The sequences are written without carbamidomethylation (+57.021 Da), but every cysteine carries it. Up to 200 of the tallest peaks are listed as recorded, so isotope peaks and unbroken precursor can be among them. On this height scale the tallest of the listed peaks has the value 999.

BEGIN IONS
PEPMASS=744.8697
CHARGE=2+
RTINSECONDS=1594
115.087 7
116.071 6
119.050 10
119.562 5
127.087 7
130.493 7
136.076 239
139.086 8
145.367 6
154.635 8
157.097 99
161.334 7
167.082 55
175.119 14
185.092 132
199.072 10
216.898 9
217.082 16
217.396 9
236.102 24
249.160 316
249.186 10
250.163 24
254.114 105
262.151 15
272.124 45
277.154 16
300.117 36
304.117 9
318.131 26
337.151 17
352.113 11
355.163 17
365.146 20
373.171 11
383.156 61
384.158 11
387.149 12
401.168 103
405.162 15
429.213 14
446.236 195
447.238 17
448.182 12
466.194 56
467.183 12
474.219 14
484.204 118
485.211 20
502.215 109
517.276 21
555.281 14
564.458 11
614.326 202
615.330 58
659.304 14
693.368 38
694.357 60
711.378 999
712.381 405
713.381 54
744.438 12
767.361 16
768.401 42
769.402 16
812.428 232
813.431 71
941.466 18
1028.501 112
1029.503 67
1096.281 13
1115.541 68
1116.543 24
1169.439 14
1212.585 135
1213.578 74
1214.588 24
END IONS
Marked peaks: 711.378 y7, 712.381 y7 13C, 249.160 a2, 136.076 imm. Y, 812.428 y8, 614.326 y6, 446.236 y4, 1212.585 y12, 185.092 internal-PS, 1028.501 y10, 502.215 internal-PSSET, 254.114 internal-PSS-H2O, 401.168 internal-PSSE, 157.097 internal-PS-CO, 1213.578 y12 13C, 813.431 y8 13C, 1115.541 y11, 1029.503 y10 13C, 694.357 y7-NH3, 615.330 y6 13C, 167.082 internal-PS-H2O, 713.381 y7 13C2, 272.124 internal-PSS, 693.368 y7-H2O, 300.117 internal-SET-H2O, 318.131 internal-SET, 250.163 a2 13C, 1116.543 y11 13C, 1214.588 y12 13C2, 517.276 y5, 941.466 y9, 447.238 y4 13C, 277.154 b2, 217.082 internal-SE, 262.151 y2, 405.162 internal-SSET, 175.119 y1, 659.304 b6-H2O, 429.213 y4-NH3, 199.072 internal-SE-H2O
Putative peptide: YIPSSETPPAPSSR
Chance of being right: 99%
Alternative assignments: none
Chemical formula: C65H101N17O23
Monoisotopic mass: 1487.7256 Da
Matched intensity: 87%
Bonds covered: 11 of 13
Protein match: Negative elongation factor A (NELFA, Q9H3P2)
Protein positions: 337-350
Residues the ladder does not order: Y1-I2, P11-S12

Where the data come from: The analysed material came from Homo sapiens. How were the ions fragmented? By HCD.